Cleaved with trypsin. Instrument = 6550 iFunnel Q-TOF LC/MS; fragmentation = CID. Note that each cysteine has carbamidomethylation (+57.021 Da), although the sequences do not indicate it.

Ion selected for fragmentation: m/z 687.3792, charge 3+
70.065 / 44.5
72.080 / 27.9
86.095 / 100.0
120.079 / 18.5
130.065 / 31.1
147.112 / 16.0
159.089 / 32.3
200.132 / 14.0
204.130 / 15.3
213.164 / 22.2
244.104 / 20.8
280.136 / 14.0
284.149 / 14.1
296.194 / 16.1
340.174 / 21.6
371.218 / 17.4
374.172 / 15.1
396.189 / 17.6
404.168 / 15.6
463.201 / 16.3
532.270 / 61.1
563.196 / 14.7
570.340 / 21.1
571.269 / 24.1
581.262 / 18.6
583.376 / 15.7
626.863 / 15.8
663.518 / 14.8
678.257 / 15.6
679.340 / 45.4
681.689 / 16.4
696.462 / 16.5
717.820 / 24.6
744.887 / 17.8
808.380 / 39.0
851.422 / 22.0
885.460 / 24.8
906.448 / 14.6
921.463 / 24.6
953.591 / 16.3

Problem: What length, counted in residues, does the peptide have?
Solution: It has 19 residues.

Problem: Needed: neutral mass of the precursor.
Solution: That works out to 2059.116 Da: (m/z − 1.00728) × 3.

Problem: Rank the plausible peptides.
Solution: IKELVLSIGWLEFPSSGGK
P(correct): 0.90

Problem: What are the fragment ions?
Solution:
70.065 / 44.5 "immonium P"
72.080 / 27.9 "immonium V"
86.095 / 100.0 "immonium L/I"
120.079 / 18.5 "immonium F"
130.065 / 31.1 "none"
147.112 / 16.0 "y1"
159.089 / 32.3 "immonium W"
200.132 / 14.0 "none"
204.130 / 15.3 "y2"
213.164 / 22.2 "none"
244.104 / 20.8 "none"
280.136 / 14.0 "none"
284.149 / 14.1 "none"
296.194 / 16.1 "none"
340.174 / 21.6 "y7^2"
371.218 / 17.4 "none"
374.172 / 15.1 "EFP internal"
396.189 / 17.6 "y8-17^2"
404.168 / 15.6 "none"
463.201 / 16.3 "none"
532.270 / 61.1 "y6"
563.196 / 14.7 "none"
570.340 / 21.1 "b10^2"
571.269 / 24.1 "none"
581.262 / 18.6 "none"
583.376 / 15.7 "b5"
626.863 / 15.8 "none"
663.518 / 14.8 "none"
678.257 / 15.6 "none"
679.340 / 45.4 "y7"
681.689 / 16.4 "none"
696.462 / 16.5 "b6"
717.820 / 24.6 "none"
744.887 / 17.8 "none"
808.380 / 39.0 "y8"
851.422 / 22.0 "none"
885.460 / 24.8 "none"
906.448 / 14.6 "none"
921.463 / 24.6 "y9"
953.591 / 16.3 "b9"

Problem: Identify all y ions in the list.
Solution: y1, y2, y6, y7, y8 and y9.

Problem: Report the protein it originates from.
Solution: Activator of Hsp90 ATPase AHSA1-like N-terminal domain-containing protein (L484_020747, W9QUG2, Morus notabilis), residues 95 to 113.